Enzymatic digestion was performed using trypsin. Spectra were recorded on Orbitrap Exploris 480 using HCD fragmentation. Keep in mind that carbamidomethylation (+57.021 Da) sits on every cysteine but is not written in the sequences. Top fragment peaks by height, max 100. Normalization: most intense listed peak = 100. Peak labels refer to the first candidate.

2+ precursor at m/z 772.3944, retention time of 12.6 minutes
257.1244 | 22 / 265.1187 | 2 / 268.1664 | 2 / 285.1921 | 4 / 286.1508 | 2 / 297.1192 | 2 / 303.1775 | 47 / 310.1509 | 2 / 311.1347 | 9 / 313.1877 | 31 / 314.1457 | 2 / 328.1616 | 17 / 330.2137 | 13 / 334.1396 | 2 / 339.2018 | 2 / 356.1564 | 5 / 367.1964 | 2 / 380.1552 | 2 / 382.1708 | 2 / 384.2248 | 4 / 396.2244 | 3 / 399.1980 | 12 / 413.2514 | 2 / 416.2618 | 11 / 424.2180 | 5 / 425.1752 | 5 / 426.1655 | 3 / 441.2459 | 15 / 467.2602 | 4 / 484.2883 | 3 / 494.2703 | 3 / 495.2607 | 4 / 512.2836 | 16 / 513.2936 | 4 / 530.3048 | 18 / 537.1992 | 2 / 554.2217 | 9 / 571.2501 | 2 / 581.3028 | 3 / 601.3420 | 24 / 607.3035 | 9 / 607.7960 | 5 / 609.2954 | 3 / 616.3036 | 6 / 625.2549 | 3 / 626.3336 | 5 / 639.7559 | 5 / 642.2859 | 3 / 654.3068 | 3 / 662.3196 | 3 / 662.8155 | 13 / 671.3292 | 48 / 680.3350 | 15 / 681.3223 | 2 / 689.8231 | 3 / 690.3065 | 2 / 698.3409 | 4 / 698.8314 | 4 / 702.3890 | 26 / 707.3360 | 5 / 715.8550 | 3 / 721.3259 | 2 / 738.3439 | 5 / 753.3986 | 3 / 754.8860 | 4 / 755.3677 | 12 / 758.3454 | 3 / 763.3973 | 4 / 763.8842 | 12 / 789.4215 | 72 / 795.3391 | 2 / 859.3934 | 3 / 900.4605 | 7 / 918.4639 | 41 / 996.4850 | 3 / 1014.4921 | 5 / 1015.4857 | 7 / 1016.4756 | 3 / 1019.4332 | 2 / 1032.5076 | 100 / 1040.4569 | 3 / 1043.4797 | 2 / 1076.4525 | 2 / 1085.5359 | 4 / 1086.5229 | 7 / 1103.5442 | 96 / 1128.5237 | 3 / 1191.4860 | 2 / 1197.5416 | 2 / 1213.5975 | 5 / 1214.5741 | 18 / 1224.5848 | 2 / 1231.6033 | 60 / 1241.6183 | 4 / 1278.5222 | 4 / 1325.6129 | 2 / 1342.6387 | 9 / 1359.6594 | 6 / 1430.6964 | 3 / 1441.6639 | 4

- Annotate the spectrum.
  303.18 -> y3 +GAR, 416.26 -> y4 +I, 530.30 -> y5 +N, 601.34 -> y6 +A, 702.39 -> y7 +T, 789.42 -> y8 +S, 918.46 -> y9 +E, 1032.51 -> y10 +N, 1103.54 -> y11 +A, 1231.60 -> y12 +Q, 616.30 -> y12^2, 1359.66 -> y13 +Q, 680.34 -> y13^2, 1430.70 -> y14 +A, 715.86 -> y14^2, 313.19 -> b3 +IAQ, 441.25 -> b4 +Q, 512.28 -> b5 +A, 755.37 -> b7 +NE, 1014.49 -> b10 +STA, 1128.52 -> b11 +N, 1241.62 -> b12 +I, 286.15 -> y3-NH3, 900.46 -> y9-H2O, 1015.49 -> y10-NH3, 1085.54 -> y11-H2O, 1086.52 -> y11-NH3, 1213.60 -> y12-H2O, 1214.57 -> y12-NH3, 607.30 -> y12-H2O^2, 607.80 -> y12-NH3^2, 1342.64 -> y13-NH3, 671.33 -> y13-H2O^2, 707.34 -> y14-NH3^2, 424.22 -> b4-NH3, 494.27 -> b5-H2O, 495.26 -> b5-NH3, 609.30 -> b6-NH3, 738.34 -> b7-NH3, 1224.58 -> b12-NH3, 285.19 -> a3, 413.25 -> a4, 484.29 -> a5, 763.40 -> p-H2O^2, 763.88 -> p-NH3^2, 257.12 -> internal QQ, 314.15 -> internal QAN, 328.16 -> internal AQQ, 399.20 -> internal AQQA

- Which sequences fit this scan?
  IAQQANESTANIGAR
Probability: 0.99
Next best: none close

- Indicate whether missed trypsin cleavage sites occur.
  None present.